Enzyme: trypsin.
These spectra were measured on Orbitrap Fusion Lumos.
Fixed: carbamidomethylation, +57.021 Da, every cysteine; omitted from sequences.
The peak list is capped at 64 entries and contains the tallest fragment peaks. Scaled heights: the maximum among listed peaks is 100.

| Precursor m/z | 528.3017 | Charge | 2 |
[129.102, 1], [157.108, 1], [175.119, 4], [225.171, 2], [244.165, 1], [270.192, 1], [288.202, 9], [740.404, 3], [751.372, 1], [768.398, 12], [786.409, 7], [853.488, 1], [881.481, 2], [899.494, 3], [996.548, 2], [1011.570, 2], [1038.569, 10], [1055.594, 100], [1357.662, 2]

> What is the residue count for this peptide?
9 residues in total.

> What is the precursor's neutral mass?
Applying (m/z − 1.00728) × 2 yields 1054.589 Da.

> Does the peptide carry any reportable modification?
The answer is no.

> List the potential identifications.
1. RLPNGTELR: 0.99

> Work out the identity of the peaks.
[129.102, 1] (none), [157.108, 1] (y1-18), [175.119, 4] (y1), [225.171, 2] (none), [244.165, 1] (none), [270.192, 1] (b2), [288.202, 9] (y2), [740.404, 3] (a7), [751.372, 1] (b7-17), [768.398, 12] (b7), [786.409, 7] (y7), [853.488, 1] (a8), [881.481, 2] (b8), [899.494, 3] (y8), [996.548, 2] (none), [1011.570, 2] (none), [1038.569, 10] (none), [1055.594, 100] (precursor), [1357.662, 2] (none)

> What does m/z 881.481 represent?
The signal at m/z 881.481 is annotated b8: the first 8 residues (RLPNGTEL), charge 1+.